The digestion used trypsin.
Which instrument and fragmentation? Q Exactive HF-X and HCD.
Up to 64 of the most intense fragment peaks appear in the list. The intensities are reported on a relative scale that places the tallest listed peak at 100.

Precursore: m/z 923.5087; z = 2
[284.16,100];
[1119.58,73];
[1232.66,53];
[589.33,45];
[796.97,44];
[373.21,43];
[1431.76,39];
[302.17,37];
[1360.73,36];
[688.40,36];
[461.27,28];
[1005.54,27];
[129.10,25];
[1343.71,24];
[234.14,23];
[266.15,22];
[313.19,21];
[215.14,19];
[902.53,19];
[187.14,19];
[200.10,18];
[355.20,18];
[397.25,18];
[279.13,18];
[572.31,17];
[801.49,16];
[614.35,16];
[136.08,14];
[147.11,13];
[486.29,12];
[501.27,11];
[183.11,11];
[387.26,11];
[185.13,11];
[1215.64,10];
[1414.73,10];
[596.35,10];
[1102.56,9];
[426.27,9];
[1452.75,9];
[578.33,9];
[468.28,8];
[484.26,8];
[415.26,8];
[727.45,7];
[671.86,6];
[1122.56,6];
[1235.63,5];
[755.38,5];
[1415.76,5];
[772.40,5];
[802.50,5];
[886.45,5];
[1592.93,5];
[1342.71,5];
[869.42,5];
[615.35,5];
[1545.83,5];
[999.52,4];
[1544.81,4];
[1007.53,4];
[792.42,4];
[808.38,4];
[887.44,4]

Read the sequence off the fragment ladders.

The precursor m/z of 923.5087 at charge 2+ translates to a neutral mass of 1845.003 Da.

We read the y series from the C-terminus, starting from water plus a proton (19.018):
y1 147.11: +128.09 = K
y2 234.14: +87.03 = S
y4 461.27: +227.13 = a gap that may be A + R, or L/I + N, or Q + V (this step gives no order)
y5 589.33: +128.06 = Q
y6 688.40: +99.07 = V
y7 801.49: +113.09 = L/I
y8 902.53: +101.04 = T
y9 1005.54: +103.01 = C
y10 1119.58: +114.04 = N
y11 1232.66: +113.08 = L/I
y12 1360.73: +128.07 = Q
y13 1431.76: +71.03 = A
Step from the last y ion to MH+: 414.25 = residues left unassigned

b series, read from the N-terminus, beginning at a proton (1.007):
b? 302.17: +301.16 = residues left unassigned
b? 415.26: +113.09 = L/I
b? 486.29: +71.03 = A
b? 614.35: +128.06 = Q

So far the sequence reads (301.16 Da)LAQLNCTLVQ(227.13 Da)SK, with masses in place of the unread parts. Any L could be I.

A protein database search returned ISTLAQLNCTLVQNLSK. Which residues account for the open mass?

Gap 301.16 -> IST (301.164)
Gap 227.13 -> NL (227.127)
The peptide's calculated mass is 1845.003 Da.

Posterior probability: 0.99
Marked peaks: 129.10 y1-H2O; 147.11 y1; 183.11 b2-H2O; 185.13 internal-LA; 187.14 internal-TL-CO; 200.10 internal-AQ; 215.14 internal-TL; 234.14 y2; 284.16 b3-H2O; 302.17 b3; 313.19 internal-LAQ; 373.21 internal-STLA; 387.26 a4; 397.25 b4-H2O; 415.26 b4; 426.27 internal-LAQL; 461.27 y4; 468.28 b5-H2O; 486.29 b5; 572.31 y5-NH3; 589.33 y5; 596.35 b6-H2O; 614.35 b6; 671.86 y12-H2O++; 688.40 y6; 801.49 y7; 902.53 y8; 1005.54 y9; 1102.56 y10-NH3; 1119.58 y10; 1215.64 y11-NH3; 1232.66 y11; 1342.71 y12-H2O; 1343.71 y12-NH3; 1360.73 y12; 1414.73 y13-NH3; 1431.76 y13